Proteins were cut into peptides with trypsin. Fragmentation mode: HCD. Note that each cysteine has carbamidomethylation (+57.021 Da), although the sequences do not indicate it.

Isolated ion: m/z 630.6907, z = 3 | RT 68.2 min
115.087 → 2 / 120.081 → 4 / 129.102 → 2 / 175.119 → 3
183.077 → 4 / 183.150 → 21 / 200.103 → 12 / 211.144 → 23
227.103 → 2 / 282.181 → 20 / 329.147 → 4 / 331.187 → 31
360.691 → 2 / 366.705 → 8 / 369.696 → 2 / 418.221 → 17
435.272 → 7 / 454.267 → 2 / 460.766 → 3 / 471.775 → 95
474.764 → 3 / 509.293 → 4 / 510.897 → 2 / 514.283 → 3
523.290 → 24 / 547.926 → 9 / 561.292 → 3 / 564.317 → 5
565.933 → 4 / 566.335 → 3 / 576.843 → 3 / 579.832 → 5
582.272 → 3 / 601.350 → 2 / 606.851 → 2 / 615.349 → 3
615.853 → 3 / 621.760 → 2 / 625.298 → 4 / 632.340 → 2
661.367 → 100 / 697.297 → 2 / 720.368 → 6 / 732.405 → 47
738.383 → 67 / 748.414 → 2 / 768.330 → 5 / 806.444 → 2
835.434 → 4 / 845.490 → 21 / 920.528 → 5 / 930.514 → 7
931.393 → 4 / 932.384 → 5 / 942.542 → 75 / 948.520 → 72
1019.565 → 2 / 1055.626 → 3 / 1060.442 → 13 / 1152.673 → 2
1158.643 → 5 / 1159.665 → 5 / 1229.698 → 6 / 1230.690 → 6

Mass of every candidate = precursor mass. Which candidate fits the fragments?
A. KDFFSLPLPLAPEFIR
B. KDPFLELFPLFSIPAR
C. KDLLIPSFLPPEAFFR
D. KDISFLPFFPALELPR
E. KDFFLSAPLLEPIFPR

A; KDFFSLPLPLAPEFIR.

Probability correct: 99%
Labelled peaks:
y1: 175.119
y3: 435.272
y4: 564.317
y5: 661.367
y5^2+: 331.187
y6: 732.405
y6^2+: 366.705
y7: 845.490
y8: 942.542
y8^2+: 471.775
y9: 1055.626
y10: 1152.673
y10^2+: 576.843
b5: 625.298
b6: 738.383
b6^2+: 369.696
b7: 835.434
b7^2+: 418.221
b8: 948.520
b8^2+: 474.764
b9^2+: 523.290
b10^2+: 579.832
b11: 1229.698
b11^2+: 615.349
b2-NH3: 227.103
b6-H2O: 720.368
b6-H2O^2+: 360.691
b8-H2O: 930.514
b9-H2O^2+: 514.283
a8: 920.528
LP-CO internal: 183.150
LP internal: 211.144
PLA internal: 282.181
imm F: 120.081
b11^2+ isotope: 615.853